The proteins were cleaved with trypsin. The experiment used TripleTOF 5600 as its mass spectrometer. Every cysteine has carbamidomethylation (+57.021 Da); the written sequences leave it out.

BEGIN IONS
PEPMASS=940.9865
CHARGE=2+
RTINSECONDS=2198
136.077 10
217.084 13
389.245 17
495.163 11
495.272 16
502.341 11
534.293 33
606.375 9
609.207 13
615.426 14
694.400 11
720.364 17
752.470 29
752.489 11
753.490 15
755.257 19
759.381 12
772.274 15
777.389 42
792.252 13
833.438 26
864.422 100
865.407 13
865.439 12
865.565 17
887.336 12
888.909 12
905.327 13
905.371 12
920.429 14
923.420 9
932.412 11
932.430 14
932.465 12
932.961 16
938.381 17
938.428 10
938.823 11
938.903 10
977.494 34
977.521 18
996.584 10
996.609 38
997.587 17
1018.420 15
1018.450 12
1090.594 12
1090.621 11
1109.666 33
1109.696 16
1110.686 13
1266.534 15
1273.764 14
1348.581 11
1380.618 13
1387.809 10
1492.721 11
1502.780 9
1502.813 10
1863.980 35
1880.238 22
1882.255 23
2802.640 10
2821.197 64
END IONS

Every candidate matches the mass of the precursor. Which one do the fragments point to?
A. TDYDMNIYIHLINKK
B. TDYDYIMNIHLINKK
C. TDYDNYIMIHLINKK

Selected: C, TDYDNYIMIHLINKK. The b and y ion matches total 9 for A, 9 for B and 13 for C.

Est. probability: 0.99
Fragment assignments:
- Y immonium, 136.08
- b2, 217.08
- y3, 389.25
- b4, 495.16
- y4, 502.34
- b5, 609.21
- y5, 615.43
- y6, 752.47
- b6-NH3, 755.26
- b6, 772.27
- y7, 865.57
- precursor-NH3 2+, 932.47
- precursor-NH3 2+ M+1, 932.96
- y8, 996.61
- y9, 1109.70
- b10, 1266.53
- b12, 1492.72